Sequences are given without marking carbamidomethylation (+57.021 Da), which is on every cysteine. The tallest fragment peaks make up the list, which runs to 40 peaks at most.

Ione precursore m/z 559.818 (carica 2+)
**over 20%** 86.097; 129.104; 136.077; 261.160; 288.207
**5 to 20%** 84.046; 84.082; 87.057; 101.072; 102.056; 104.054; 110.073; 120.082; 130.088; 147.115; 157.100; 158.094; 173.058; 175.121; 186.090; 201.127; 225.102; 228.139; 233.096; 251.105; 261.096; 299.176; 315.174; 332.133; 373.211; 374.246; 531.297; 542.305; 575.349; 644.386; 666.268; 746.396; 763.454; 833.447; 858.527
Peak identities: 147.12 y1 +K; 575.35 y5; 858.53 y8 +ALV; 332.13 b3 +MEA; 129.10 y1-H2O; 130.09 y1-NH3; 233.10 a2; 84.05 Imm-E-H2O; 84.08 Imm-K-NH3; 86.10 Imm-L/I; 102.06 Imm-E; 104.05 Imm-M
Suggested sequence: MEALVVEVTK
How sure: 0.60
Also possible: anything else (0.40)
Precursor neutral mass: 1117.621 Da

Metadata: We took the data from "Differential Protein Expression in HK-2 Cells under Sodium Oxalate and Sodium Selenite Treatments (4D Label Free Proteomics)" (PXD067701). The sample comes from Homo sapiens. Sample conditions: strain: HK-2; material: cells; treatment: sodium oxalate. The proteins were cleaved with trypsin. Fragmentation: HCD; instrument: Q Exactive.